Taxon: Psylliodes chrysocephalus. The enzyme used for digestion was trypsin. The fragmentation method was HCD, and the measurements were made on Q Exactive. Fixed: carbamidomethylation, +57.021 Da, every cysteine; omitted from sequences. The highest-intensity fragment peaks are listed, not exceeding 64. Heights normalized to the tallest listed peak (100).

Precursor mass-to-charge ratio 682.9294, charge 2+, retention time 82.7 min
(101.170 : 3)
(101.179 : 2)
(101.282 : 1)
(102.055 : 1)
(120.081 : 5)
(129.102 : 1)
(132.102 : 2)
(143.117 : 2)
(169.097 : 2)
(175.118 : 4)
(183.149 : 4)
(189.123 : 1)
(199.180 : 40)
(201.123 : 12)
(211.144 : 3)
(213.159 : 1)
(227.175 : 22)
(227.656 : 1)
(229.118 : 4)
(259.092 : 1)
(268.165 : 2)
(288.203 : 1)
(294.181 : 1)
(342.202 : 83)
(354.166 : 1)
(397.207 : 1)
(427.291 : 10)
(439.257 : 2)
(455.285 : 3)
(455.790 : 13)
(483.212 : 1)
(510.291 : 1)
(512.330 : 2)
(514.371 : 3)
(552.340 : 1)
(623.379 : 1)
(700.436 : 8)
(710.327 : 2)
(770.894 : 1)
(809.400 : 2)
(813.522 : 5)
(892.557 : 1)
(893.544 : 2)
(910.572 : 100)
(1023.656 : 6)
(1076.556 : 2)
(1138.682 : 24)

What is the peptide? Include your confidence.
LIDIPLGELLLR, 0.99

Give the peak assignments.
y(8) 910.57
b(3) 342.20
a(2) 199.18
y(10) 1138.68
b(2) 227.18
y(8)++ 455.79
internal-ID-CO 201.12
a(4) 427.29
y(6) 700.44
y(9) 1023.66
y(7) 813.52
internal-IP-CO 183.15
y(1) 175.12
internal-ID 229.12
y(4) 514.37
b(4) 455.29
internal-IP 211.14
y(8)-NH3 893.54
internal-IDIP 439.26
internal-PLG 268.17
y(9)++ 512.33
internal-PLGELL 623.38
y(8)-H2O 892.56
y(2) 288.20
internal-PLGEL 510.29
internal-PLGE 397.21
imm. E 102.06
b(5) 552.34

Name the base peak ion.
The signal at m/z 910.572 is annotated y(8): the last 8 residues (PLGELLLR), charge 1+.

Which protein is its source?
Firefly luciferase (PSYICH_LOCUS8292, A0A9P0CWL5), residues 18 to 29.

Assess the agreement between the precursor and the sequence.
The theoretical value, m/z 682.9292, yields a relative error of +0.3 ppm.